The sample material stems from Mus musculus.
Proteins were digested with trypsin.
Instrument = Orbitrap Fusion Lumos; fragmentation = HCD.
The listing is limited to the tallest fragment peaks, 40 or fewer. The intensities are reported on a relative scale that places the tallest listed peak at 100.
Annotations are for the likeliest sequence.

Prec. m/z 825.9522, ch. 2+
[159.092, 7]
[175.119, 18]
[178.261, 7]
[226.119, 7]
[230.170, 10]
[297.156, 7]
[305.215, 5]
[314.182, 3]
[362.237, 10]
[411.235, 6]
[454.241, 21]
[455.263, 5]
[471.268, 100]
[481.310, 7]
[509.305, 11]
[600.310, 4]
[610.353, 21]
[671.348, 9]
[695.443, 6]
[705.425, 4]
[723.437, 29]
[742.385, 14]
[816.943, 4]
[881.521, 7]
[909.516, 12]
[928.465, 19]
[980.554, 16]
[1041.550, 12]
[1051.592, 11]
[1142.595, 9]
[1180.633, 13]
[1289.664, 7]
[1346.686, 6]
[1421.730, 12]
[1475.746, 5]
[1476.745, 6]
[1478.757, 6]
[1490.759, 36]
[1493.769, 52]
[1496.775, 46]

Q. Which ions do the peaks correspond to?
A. immonium W at 159.09, y1 at 175.12, int. PGA at 226.12, int. PGAA at 297.16, whole tag at 305.22, b1 at 362.24, y5-NH3 at 454.24, y5 at 471.27, a2 at 481.31, b2 at 509.31, y6 at 600.31, b3 at 610.35, y7 at 671.35, a4 at 695.44, b4-H2O at 705.43, b4 at 723.44, y8 at 742.39, precursor-H2O^2 at 816.94, a5 at 881.52, b5 at 909.52, y9 at 928.47, b6 at 980.55, y10 at 1041.55, b7 at 1051.59, y11 at 1142.60, b8 at 1180.63, y12 at 1289.66

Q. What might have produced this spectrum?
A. (tmtpro)-GFTLWAAEPGAAR [99%]

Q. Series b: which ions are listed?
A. b1, b2, b3, b4, b5, b6, b7 and b8.

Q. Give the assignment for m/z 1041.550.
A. Ion y10 is the peak at m/z 1041.550: the last 10 residues (LWAAEPGAAR), charge 1+.

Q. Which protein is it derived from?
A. Alpha-1-syntrophin (Snta1, Q61234), residues 428 to 440.